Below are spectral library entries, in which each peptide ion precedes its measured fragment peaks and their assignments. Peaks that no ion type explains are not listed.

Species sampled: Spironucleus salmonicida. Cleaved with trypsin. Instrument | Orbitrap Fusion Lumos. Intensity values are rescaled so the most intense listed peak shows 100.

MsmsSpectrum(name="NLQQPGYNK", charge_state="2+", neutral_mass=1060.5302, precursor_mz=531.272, msms=[
    (129.102,9,"y1-H2O+"),
    (136.076,2,"imm Y"),
    (147.113,3,"y1+"),
    (200.139,56,"a2+"),
    (228.134,13,"b2+"),
    (242.149,3,"int LQ"),
    (257.124,8,"int QQ"),
    (261.155,15,"y2+"),
    (318.144,3,"int PGY"),
    (338.184,2,"b3-H2O+"),
    (339.167,4,"b3-NH3+"),
    (356.192,13,"b3+"),
    (424.220,3,"y3+"),
    (432.187,13,"int PGYN"),
    (481.241,8,"y4+"),
    (561.263,4,"y5-NH3+"),
    (578.293,100,"y5+"),
    (689.324,28,"y6-NH3+"),
    (706.350,4,"y6+"),
    (817.383,30,"y7-NH3+"),
    (834.411,12,"y7+")
])
Confidence: 99%

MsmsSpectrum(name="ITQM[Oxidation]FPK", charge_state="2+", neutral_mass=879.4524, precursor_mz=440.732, msms=[
    (120.081,15,"imm F"),
    (129.102,17,"y1-H2O+"),
    (130.086,6,"y1-NH3+"),
    (147.113,15,"y1+"),
    (187.144,72,"a2+"),
    (215.139,35,"b2+"),
    (226.155,4,"y2-H2O+"),
    (244.165,40,"y2+"),
    (377.148,11,"int TQM[Oxidation]"),
    (391.233,24,"y3+"),
    (423.171,4,"int QM[Oxidation]F"),
    (474.271,11,"y4-CH4SO+"),
    (524.216,4,"int TQM[Oxidation]F"),
    (538.269,26,"y4+"),
    (602.329,18,"y5-CH4SO+"),
    (649.304,22,"y5-NH3+"),
    (666.327,31,"y5+"),
    (703.376,57,"y6-CH4SO+"),
    (767.375,100,"y6+")
])
Confidence: 99%

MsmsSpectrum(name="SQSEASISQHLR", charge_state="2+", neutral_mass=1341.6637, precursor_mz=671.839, msms=[
    (175.118,3,"y1+"),
    (188.102,3,"a2+"),
    (199.070,11,"b2-NH3+"),
    (216.097,42,"b2+"),
    (217.081,5,"int SE"),
    (285.118,5,"b3-H2O+"),
    (288.118,12,"int SEA"),
    (288.201,4,"y2+"),
    (303.130,10,"b3+"),
    (414.161,6,"b4-H2O+"),
    (425.260,6,"y3+"),
    (553.315,14,"y4+"),
    (564.291,18,"y10++"),
    (640.349,55,"y5+"),
    (753.431,14,"y6+"),
    (840.465,55,"y7+"),
    (893.490,4,"y8-H2O+"),
    (911.502,52,"y8+"),
    (1040.547,23,"y9+"),
    (1127.577,100,"y10+")
])
Confidence: 99%

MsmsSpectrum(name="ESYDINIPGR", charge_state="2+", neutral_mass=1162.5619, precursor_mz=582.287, msms=[
    (136.075,6,"imm Y"),
    (312.165,15,"y3-NH3+"),
    (329.191,81,"y3+"),
    (442.274,12,"y4+"),
    (477.159,34,"b4-H2O+"),
    (556.318,100,"y5+"),
    (669.400,56,"y6+"),
    (784.428,52,"y7+"),
    (947.489,31,"y8+")
])
Confidence: 99%

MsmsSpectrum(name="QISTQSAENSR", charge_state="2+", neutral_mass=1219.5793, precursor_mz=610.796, msms=[
    (214.155,26,"a2+"),
    (224.139,2,"b2-H2O+"),
    (225.123,2,"b2-NH3+"),
    (230.113,2,"int TQ"),
    (242.149,7,"b2+"),
    (312.155,3,"b3-NH3+"),
    (376.194,10,"y3+"),
    (387.179,2,"y7-H2O++"),
    (412.218,2,"b4-H2O+"),
    (446.709,2,"y8++"),
    (505.237,8,"y4+"),
    (576.273,21,"y5+"),
    (601.792,53,"parent-H2O++"),
    (663.305,51,"y6+"),
    (773.356,2,"y7-H2O+"),
    (774.336,11,"y7-NH3+"),
    (791.365,22,"y7+"),
    (892.413,22,"y8+"),
    (961.436,7,"y9-H2O+"),
    (962.425,3,"y9-NH3+"),
    (979.443,100,"y9+")
])
Confidence: 99%

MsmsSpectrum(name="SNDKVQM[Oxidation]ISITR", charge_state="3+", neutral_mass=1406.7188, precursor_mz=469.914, msms=[
    (173.128,2,"int IS-CO"),
    (175.119,12,"y1+"),
    (185.055,3,"b2-NH3+"),
    (201.124,4,"int IS"),
    (202.082,7,"b2+"),
    (228.134,3,"int VQ"),
    (244.129,3,"int DK"),
    (259.140,14,"y2-NH3+"),
    (276.166,11,"y2+"),
    (336.668,2,"b6++"),
    (343.196,2,"int DKV"),
    (389.251,30,"y3+"),
    (476.283,100,"y4+"),
    (526.263,4,"b5-H2O+"),
    (527.246,3,"b5-NH3+"),
    (544.274,4,"b5+"),
    (546.316,4,"y9++"),
    (571.830,10,"y10-CH4SO++"),
    (589.366,41,"y5+"),
    (603.828,20,"y10++"),
    (628.849,4,"y11-CH4SO++"),
    (655.305,10,"b6-NH3+"),
    (660.852,4,"y11++"),
    (672.329,9,"b6+"),
    (672.404,10,"y6-CH4SO+"),
    (736.401,9,"y6+"),
    (800.461,22,"y7-CH4SO+"),
    (819.369,4,"b7+"),
    (864.462,11,"y7+"),
    (899.531,12,"y8-CH4SO+"),
    (963.528,3,"y8+"),
    (964.526,3,"y8+ isotope")
])
Confidence: 99%